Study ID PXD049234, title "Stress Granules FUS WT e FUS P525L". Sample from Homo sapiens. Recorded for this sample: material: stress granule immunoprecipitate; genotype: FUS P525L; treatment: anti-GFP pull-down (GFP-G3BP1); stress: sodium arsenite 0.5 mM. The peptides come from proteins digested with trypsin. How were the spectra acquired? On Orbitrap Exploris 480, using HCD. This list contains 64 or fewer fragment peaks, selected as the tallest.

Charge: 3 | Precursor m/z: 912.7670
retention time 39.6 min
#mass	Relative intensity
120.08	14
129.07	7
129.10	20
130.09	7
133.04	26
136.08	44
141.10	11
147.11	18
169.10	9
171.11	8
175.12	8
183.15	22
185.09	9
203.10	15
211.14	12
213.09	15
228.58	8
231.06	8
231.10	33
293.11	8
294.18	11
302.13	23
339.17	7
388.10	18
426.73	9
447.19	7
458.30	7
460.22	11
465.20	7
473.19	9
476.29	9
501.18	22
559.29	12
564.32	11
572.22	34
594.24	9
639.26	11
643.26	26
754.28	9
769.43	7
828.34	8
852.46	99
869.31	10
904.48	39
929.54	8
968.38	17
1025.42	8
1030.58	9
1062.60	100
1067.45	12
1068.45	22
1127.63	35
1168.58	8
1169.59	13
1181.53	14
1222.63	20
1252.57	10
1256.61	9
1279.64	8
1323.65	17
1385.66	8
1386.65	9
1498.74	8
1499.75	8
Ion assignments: y1 +K at 147.11, y2 +F at 294.18, y7 at 852.46, y7²⁺ at 426.73, y9 +PL at 1062.60, y10 +C[Carbamidomethyl] at 1222.63, b2 +TE at 231.10, b3 +A at 302.13, b4 +Y at 465.20, b5 +E at 594.24, b7 +YA at 828.34, y1-H2O at 129.10, y1-NH3 at 130.09, b2-H2O at 213.09, b4-H2O at 447.19, b9-H2O at 1025.42, a2 at 203.10, GA internal at 129.07, LG internal at 171.11, PL-CO internal at 183.15, PS internal at 185.09, PL internal at 211.14, YE internal at 293.11, PSFQ internal at 460.22, PSFQV internal at 559.29, immonium F at 120.08, immonium C(cam) at 133.04, immonium Y at 136.08
Rank 1: TEAYEYAQSLGAETC[Carbamidomethyl]PLPSFQVFK
Conf.: 90%
Precursor mass error: +0.1 ppm
Share of listed intensity explained: 55%
Source protein: Protein transport protein Sec16A (SEC16A, O15027)
Position in protein: 1783-1806
Measured neutral mass: 2735.279 Da
Order not fixed by the main ion series: T1-E2, Y6-A7, Q8-T14, P16-L17, P18-V22